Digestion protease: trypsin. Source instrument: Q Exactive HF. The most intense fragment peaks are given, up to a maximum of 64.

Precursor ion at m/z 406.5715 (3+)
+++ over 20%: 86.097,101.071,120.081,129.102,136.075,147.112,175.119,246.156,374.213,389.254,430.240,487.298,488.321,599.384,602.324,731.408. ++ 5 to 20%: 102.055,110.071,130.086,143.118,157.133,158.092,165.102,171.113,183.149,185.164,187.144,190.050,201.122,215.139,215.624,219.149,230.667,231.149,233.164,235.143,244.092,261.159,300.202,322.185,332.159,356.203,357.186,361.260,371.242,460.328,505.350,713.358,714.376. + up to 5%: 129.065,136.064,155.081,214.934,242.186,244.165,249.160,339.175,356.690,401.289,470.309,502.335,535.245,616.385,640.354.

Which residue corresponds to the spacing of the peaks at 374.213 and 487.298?
Gap of 113.085 observed, consistent with residue mass 113.084 for leucine or isoleucine (L/I).

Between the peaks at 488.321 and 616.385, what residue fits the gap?
The gap is 128.064, which matches glutamine (Q), residue mass 128.059.

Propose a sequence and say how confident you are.
KLFVQDLQAR - confident

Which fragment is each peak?
y1 (175.119); y2 (246.156); y3 (374.213); y4 (487.298); y5 (602.324); b2 (242.186); b3 (389.254); b4 (488.321); b5 (616.385); b6 (731.408); y1-NH3 (158.092); y3-H2O (356.203); y3-NH3 (357.186); y6-NH3 (713.358); y6-H2O++ (356.690); b3-H2O (371.242); b4-H2O (470.309); b6-NH3 (714.376); a3 (361.260); a4 (460.328); internal-LF-CO (233.164); internal-QD (244.092); internal-LF (261.159); immonium L/I (86.097); immonium Q (101.071); immonium F (120.081)

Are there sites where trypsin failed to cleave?
Missed sites: 1, after K1.

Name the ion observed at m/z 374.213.
The peak at m/z 374.213 is assigned to y3, which represents the last 3 residues (QAR), charge 1+.

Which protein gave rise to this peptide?
Kinesin-like protein (A0A7M7TDY1), residues 829 to 838 (not unique: other genes encoding it, 8).